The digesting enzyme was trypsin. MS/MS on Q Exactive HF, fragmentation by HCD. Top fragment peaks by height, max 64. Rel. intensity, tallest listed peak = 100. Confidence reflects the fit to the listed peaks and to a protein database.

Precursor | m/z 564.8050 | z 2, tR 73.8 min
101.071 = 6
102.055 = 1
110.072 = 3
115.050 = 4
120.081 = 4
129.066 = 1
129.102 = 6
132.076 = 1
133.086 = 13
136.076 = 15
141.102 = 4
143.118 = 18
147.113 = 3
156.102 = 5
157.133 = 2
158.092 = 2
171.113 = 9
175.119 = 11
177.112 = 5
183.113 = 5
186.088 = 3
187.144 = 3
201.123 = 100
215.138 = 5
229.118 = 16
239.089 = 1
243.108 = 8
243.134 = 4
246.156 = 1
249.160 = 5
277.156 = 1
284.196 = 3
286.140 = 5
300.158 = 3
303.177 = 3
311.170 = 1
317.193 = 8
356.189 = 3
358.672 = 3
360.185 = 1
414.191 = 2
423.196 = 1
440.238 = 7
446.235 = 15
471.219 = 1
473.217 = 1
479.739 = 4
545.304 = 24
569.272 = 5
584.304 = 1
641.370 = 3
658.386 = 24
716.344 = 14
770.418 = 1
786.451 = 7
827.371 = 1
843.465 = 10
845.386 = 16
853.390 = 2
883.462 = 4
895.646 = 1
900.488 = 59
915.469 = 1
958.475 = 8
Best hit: DIGGQLVEAAR - 99%
PTMs: none; Elemental formula: C47H81N15O17; Mass error: +1.7 ppm; Bonds covered: 9 of 10
Peak labels:
201.12: a2
900.49: y9
545.30: y5
658.39: y6
143.12: int IG-28
229.12: b2
446.24: y4
175.12: y1
843.47: y8
171.11: int IG
317.19: y3
243.11: int GGQ
786.45: y7
101.07: imm Q
286.14: b3
115.05: int GG
186.09: int GQ
356.19: int IGGQ
158.09: y1-17
102.06: imm E
246.16: y2
471.22: b5
584.30: b6